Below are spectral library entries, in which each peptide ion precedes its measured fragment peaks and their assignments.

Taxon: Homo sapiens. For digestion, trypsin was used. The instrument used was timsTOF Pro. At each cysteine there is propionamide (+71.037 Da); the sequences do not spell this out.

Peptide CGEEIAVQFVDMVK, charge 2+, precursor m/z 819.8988
232.078 4 (b_2+); 279.101 4; 333.122 5 (a_3+); 361.120 34 (b_3+); 378.169 5;
425.205 4 (y_7-NH3++); 427.126 4; 429.198 4 (GEEI internal); 432.162 4; 462.167 13 (a_4+);
472.154 10 (b_4-H2O+); 472.219 4; 473.132 5; 483.208 5; 490.162 78 (b_4+);
492.252 31 (y_4+); 524.743 7; 536.234 4; 554.244 4; 557.237 4;
559.227 5; 561.197 10; 569.275 4; 575.251 32 (a_5+); 585.235 6 (b_5-H2O+);
586.214 6; 591.320 15 (y_5+); 592.317 8; 594.226 4; 603.243 34 (b_5+);
609.292 4; 639.841 4 (y_11++); 646.289 8 (a_6+); 647.287 8; 660.261 4;
674.280 29 (b_6+); 675.294 5; 676.281 6; 689.319 8; 701.797 4;
711.858 5; 720.339 6; 735.882 6; 738.386 43 (y_6+); 773.349 23 (b_7+);
797.344 9; 802.380 5; 811.398 7 (precursor-NH3++); 849.418 9 (y_7-NH3+); 866.445 59 (y_7+);
901.405 8 (b_8+); 928.451 6; 930.455 6; 944.411 15; 948.528 4;
965.510 51 (y_8+); 976.432 4; 1036.549 100 (y_9+); 1044.504 6; 1074.525 6;
1118.454 9; 1149.637 25 (y_10+); 1278.671 11 (y_11+); 1408.726 4
Assignment confidence: high